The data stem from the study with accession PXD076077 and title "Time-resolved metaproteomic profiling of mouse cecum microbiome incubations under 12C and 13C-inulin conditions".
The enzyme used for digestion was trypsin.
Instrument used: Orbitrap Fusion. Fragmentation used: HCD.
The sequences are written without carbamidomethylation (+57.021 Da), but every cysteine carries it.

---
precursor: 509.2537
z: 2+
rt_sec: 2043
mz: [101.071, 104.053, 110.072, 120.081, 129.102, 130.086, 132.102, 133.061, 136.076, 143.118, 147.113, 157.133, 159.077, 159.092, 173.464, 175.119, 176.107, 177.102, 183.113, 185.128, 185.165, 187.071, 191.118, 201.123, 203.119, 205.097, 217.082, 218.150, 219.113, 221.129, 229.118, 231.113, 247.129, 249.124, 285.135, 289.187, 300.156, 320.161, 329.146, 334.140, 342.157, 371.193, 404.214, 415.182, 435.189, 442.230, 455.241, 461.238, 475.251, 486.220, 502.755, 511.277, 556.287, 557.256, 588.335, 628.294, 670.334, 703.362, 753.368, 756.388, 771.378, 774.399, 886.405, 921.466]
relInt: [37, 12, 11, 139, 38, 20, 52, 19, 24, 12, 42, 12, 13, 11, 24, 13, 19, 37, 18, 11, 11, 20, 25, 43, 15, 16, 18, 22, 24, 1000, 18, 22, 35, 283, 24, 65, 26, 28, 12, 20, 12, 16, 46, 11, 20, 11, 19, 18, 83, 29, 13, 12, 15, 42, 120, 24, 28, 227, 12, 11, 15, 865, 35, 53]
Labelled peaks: y1 +I = 132.10, y2 +D = 247.13, b2 +FH = 285.14, b3 +G = 342.16, b4 +L = 455.24, b5 +T = 556.29, b6 +N = 670.33, b7 +T = 771.38, b8 +D = 886.41, y2-H2O = 229.12, b7-H2O = 753.37, b8-NH3++ = 435.19, Imm-H = 110.07, Imm-F = 120.08
Best candidate: FHGLTNTDI 0.90
Monoisotopic mass: 1016.4927 Da
Backbone bonds with an ion: 7 of 8
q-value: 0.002
Neutral mass: 1016.493 Da
Termini: one end was not made by the enzyme